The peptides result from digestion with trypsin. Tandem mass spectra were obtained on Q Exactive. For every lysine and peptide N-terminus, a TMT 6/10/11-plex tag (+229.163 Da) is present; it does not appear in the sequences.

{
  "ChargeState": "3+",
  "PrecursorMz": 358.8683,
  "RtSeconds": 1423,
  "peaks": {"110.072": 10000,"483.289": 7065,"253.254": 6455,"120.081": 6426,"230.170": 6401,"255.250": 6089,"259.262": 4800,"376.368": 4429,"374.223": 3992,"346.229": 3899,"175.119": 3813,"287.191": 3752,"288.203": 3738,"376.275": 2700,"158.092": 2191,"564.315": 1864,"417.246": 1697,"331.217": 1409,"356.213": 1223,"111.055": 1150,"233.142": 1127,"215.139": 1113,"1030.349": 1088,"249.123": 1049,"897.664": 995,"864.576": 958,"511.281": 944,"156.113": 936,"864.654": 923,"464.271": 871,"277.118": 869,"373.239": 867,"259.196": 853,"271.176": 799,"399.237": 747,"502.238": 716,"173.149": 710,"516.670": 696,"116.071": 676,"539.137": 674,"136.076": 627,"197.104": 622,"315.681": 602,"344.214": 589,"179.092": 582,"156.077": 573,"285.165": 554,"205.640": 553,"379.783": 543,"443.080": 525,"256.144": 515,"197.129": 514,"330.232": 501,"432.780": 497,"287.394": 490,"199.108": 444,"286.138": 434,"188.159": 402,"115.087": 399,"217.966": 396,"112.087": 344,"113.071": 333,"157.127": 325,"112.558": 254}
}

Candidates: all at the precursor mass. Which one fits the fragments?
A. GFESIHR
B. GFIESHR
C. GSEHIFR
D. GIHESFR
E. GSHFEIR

E

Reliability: 99%
Assignments:
Imm-H	110.072
Imm-R-NH3	112.087
Imm-F	120.081
y1-NH3	158.092
y1	175.119
tag ion	230.170
FE-CO internal	249.123
b3++	256.144
a1	259.196
y2-NH3	271.176
FE internal	277.118
b1	287.191
y2	288.203
a2	346.229
b2-H2O	356.213
b2	374.223
y3-H2O	399.237
y3	417.246
a3	483.289
b3	511.281
y4	564.315